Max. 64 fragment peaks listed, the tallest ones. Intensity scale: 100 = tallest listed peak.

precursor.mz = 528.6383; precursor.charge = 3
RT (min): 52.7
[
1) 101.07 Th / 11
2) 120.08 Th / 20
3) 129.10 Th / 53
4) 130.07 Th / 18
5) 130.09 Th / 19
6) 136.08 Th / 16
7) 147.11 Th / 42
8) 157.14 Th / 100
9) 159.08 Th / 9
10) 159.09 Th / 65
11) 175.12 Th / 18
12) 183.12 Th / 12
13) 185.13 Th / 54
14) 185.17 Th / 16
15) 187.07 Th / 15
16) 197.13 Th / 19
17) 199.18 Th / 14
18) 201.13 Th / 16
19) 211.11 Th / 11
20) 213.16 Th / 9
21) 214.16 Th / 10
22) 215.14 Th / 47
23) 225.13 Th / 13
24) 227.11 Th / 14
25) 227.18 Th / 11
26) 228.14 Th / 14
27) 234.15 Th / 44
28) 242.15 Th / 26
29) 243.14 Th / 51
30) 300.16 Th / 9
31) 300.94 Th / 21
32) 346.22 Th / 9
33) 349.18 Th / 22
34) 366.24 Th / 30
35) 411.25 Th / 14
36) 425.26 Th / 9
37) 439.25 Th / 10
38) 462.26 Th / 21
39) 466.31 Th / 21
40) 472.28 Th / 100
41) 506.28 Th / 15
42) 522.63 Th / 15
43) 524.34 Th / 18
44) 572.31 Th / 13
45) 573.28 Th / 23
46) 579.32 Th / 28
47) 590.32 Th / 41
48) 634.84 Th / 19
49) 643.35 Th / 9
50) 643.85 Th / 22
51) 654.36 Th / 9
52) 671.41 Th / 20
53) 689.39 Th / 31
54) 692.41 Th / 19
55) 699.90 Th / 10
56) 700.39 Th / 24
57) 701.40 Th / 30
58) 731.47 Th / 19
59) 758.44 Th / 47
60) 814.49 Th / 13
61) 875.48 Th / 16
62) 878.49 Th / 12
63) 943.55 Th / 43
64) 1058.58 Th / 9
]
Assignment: QLKIPEWVQIDSK (confidence 0.99)
Theoretical neutral mass: 1582.8719 Da; Backbone bonds with an ion: 8 of 12; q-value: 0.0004; From protein: YpmS family protein (RAK27_17815, A0AAW9K750); Observed mass: 1582.893 Da; Order not shown by the fragments: Q1-L2, K3-E6
Marked peaks:
* 101.07 = a1
* 129.10 = y1-H2O
* 130.09 = y1-NH3
* 147.11 = y1
* 159.09 = W immonium
* 214.16 = a2
* 225.13 = b2-NH3
* 234.15 = y2
* 242.15 = b2
* 346.22 = b6-H2O++
* 349.18 = y3
* 439.25 = b7-H2O++
* 462.26 = y4
* 466.31 = b4-NH3
* 522.63 = parent-H2O+++
* 572.31 = y5-H2O
* 590.32 = y5
* 689.39 = y6
* 692.41 = b6-NH3
* 875.48 = y7
* 878.49 = b7-NH3

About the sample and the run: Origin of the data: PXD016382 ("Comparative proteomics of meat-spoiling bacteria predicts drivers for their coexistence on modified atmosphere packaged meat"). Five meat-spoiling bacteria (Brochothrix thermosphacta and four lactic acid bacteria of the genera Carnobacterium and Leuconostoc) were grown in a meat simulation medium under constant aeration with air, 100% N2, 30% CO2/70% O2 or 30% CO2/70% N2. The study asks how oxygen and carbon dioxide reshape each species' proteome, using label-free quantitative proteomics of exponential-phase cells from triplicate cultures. Conditions of this sample: material: bacterial cells; medium: meat simulation medium; time: exponential growth phase. The proteins were cleaved with trypsin. The fragmentation method was HCD, and the measurements were made on Q Exactive HF-X.